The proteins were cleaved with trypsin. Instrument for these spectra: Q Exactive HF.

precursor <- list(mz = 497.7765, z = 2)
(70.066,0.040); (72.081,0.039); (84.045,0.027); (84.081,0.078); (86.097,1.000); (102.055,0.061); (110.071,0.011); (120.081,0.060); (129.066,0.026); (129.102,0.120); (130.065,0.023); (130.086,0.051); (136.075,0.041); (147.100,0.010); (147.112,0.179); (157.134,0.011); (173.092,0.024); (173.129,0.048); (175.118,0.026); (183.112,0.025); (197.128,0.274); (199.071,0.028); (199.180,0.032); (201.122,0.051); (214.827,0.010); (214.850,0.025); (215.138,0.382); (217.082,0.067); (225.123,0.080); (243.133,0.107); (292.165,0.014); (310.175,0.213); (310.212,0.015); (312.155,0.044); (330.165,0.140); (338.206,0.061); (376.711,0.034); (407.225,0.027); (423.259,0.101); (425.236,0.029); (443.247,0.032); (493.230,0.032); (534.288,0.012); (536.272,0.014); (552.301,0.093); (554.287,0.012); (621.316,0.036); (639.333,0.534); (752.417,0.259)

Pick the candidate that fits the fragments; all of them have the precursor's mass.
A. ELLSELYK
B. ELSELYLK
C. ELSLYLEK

A
b and y ions with a match: 9 for A, 6 for B and 7 for C.

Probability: 99%
Identified fragments: y1 147.112, y2 310.175, y3 423.259, y4 552.301, y5 639.333, y6 752.417, y6^2 376.711, b2 243.133, b4 443.247, y1-H2O 129.102, y1-NH3 130.086, y2-H2O 292.165, y4-H2O 534.288, y5-H2O 621.316, b2-H2O 225.123, b3-H2O 338.206, b4-H2O 425.236, a1 102.055, a2 215.138, LS-CO internal 173.129, LS-H2O internal 183.112, SE-H2O internal 199.071, LS internal 201.122, SE internal 217.082, LSE-H2O internal 312.155, LSE internal 330.165, SELY internal 493.230, imm. E-H2O 84.045, imm. K-NH3 84.081, imm. L/I 86.097, imm. Y 136.075